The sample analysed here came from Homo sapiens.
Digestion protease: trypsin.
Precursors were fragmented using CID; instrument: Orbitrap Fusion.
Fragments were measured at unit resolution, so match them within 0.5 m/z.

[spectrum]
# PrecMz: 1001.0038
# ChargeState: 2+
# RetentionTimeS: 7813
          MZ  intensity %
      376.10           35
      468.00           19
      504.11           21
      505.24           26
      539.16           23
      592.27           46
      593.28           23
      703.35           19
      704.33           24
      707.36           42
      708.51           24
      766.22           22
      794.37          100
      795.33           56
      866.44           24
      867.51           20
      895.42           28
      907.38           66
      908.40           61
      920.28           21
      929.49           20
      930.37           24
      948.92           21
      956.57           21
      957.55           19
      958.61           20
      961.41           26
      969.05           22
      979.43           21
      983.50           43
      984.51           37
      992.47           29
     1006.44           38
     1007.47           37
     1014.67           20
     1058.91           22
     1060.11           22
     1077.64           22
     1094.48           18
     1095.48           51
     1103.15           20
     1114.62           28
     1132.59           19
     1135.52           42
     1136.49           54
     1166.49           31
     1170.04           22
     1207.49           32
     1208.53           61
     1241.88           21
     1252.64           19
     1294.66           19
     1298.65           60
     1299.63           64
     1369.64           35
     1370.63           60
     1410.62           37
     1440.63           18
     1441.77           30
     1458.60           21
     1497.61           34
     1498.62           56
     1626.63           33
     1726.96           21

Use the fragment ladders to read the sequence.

Precursor m/z = 1001.0038, charge = 2+, neutral mass = 1999.993 Da.

Here is the y series, read from the C-terminus and starting from water plus a proton (19.018):
y1 376.10: +357.08 = K(+229.16)
y2 505.24: +129.14 = E
y3 592.27: +87.03 = S
y4 707.36: +115.09 = D
y5 794.37: +87.01 = S
y6 907.38: +113.01 = L/I
y7 1006.44: +99.06 = V
y8 1135.52: +129.08 = E
y9 1298.65: +163.13 = Y
y10 1369.64: +70.99 = A
y11 1440.63: +70.99 = A
y12 1497.61: +56.98 = G
Gap between the last y ion and the whole peptide (MH+): 503.39 = a gap (residues unknown)

For the b series, read from the N-terminus and start from a proton (1.007):
b ion 504.11: +503.10 = a gap (residues unknown)
b ion 703.35: +199.24 = tentatively A + Q, order unknown
b ion 866.44: +163.09 = Y
b ion 1094.48: +228.04 = tentatively D + L/I, or E + V, or M + P, or N + N, order unknown
b ion 1207.49: +113.01 = L/I
b ion 1294.66: +87.17 = S

Partial sequence: <gap 503.10>GAAYEVLSDSEK[TMT6plex]. Leu and Ile weigh the same, so both are written L.

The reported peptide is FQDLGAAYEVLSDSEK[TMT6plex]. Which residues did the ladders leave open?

503.10 Da is FQDL, whose residues add up to 503.238.
Its calculated mass is 1999.994 Da, and the precursor gives 1999.993.

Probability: 99%
Peaks accounted for:
- 376.10: y1 +K[TMT6plex]
- 505.24: y2 +E
- 592.27: y3 +S
- 707.36: y4 +D
- 794.37: y5 +S
- 907.38: y6 +L
- 1006.44: y7 +V
- 1135.52: y8 +E
- 1298.65: y9 +Y
- 1369.64: y10 +A
- 1440.63: y11 +A
- 1497.61: y12 +G
- 504.11: b4
- 703.35: b7 +GAA
- 866.44: b8 +Y
- 1094.48: b10 +EV
- 1207.49: b11 +L
- 1294.66: b12 +S
- 593.28: y3 isotope
- 708.51: y4 isotope
- 795.33: y5 isotope